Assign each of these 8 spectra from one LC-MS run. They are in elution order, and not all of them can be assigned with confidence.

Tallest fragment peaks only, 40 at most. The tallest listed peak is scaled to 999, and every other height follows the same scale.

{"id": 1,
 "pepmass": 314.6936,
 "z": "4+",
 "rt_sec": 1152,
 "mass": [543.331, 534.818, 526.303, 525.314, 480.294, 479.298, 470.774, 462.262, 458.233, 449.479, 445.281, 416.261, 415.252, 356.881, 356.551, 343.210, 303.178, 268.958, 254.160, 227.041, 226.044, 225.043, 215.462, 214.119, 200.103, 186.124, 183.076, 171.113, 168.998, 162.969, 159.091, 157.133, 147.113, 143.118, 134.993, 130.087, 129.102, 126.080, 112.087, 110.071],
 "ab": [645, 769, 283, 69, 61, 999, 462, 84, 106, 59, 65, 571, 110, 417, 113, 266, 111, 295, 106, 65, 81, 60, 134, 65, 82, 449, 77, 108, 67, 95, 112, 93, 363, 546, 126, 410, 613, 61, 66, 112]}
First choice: no confident match

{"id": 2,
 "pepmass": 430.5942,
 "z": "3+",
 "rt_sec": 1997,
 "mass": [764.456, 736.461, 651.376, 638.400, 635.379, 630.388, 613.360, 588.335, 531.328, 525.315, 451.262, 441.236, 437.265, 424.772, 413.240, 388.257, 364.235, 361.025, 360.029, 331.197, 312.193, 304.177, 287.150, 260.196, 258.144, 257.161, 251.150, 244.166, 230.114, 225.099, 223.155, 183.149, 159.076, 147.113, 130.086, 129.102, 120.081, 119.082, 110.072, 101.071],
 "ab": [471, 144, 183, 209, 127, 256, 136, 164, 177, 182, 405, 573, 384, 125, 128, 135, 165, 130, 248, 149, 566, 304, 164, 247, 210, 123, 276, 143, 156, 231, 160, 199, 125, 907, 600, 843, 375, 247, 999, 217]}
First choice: unknown

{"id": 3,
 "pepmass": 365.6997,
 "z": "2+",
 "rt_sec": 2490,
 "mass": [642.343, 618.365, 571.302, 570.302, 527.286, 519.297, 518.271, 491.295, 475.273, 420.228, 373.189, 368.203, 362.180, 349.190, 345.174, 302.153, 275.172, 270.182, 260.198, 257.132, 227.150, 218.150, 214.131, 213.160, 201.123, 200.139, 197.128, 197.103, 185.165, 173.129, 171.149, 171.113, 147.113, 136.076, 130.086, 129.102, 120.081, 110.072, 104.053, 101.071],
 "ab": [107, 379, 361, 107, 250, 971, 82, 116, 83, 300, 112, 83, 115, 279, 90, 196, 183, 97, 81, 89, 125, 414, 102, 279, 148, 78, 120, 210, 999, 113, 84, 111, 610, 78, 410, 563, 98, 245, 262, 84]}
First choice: not identified

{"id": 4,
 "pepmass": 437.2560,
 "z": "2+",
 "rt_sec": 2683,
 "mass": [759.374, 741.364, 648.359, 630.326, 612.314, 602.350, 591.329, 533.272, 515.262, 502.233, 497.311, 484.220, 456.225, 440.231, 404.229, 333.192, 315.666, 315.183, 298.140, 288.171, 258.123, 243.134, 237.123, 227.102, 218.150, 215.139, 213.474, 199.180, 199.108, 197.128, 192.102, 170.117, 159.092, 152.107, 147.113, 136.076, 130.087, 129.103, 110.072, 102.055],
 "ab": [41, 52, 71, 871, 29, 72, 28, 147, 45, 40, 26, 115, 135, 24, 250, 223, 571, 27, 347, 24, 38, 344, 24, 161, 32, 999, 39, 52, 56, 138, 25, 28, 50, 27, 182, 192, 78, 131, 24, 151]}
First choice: ASIAALEAK (prob. 60%)
Assigned peaks: 102.055 is immonium E, 129.103 is y1-18, 130.087 is y1-17, 147.113 is y1, 218.150 is y2, 602.350 is y6

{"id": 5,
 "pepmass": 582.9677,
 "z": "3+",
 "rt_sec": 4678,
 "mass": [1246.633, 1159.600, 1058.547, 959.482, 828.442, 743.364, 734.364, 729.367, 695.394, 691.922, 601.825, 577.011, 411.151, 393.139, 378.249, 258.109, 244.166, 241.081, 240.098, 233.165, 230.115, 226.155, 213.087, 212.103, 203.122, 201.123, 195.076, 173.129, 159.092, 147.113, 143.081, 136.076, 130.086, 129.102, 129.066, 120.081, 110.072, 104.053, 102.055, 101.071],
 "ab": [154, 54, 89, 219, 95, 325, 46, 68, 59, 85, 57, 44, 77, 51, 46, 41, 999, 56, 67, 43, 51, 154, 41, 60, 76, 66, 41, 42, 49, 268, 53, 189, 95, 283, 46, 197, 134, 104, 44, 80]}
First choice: none found

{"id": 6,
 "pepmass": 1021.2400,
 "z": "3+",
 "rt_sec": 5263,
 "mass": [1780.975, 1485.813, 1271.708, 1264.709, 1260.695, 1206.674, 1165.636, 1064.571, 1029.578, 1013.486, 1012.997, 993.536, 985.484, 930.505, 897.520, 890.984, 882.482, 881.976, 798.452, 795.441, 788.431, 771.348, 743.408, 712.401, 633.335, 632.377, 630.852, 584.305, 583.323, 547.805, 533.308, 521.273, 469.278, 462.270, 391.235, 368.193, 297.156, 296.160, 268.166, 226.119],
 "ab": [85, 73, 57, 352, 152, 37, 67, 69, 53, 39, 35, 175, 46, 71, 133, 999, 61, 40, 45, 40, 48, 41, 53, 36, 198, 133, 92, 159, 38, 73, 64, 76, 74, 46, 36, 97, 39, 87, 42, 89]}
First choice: no reliable match

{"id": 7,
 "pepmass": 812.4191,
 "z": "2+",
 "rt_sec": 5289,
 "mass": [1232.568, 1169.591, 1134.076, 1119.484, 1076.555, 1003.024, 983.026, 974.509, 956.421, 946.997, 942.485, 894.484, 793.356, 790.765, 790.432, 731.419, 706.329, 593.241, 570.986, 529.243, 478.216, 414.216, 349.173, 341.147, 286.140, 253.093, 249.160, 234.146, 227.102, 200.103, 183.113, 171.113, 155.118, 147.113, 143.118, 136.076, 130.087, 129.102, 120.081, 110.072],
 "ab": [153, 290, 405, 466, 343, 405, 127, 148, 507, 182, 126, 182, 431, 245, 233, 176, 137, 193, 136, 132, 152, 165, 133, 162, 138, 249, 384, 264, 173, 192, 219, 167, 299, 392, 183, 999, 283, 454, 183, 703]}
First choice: no peptide assigned
Part of the spectrum fits: YLHDLGIVHRDLKPENLLYYSLDEDSK, 4+, precursor 812.17. Ions: 147.113 is y1, 234.146 is y2, 349.173 is y3, 414.216 is b3, 478.216 is y4, 529.243 is b4, 593.241 is y5, 706.329 is y6, 793.356 is y7, 956.421 is y8, 1119.484 is y9, 1232.568 is y10

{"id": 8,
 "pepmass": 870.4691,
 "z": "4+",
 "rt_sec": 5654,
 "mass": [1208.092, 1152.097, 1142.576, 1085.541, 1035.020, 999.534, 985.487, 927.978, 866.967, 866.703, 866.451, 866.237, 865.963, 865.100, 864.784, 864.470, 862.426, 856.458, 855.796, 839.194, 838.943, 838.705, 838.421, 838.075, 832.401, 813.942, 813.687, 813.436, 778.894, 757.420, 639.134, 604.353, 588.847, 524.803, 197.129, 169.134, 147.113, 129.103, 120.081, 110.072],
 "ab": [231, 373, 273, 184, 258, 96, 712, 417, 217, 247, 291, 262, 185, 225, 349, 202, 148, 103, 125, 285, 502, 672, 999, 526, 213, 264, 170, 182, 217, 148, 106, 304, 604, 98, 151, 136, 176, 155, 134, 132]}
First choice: none found

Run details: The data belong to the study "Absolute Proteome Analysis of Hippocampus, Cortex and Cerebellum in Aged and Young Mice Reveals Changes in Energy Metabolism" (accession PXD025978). Taxonomy: Mus musculus. Experimental condition: strain: C57BL/10J; extract: SDS lysate, MED FASP LysC and trypsin digest. Proteins were proteolysed with trypsin. The spectra come from Q Exactive HF, and fragmentation was by HCD.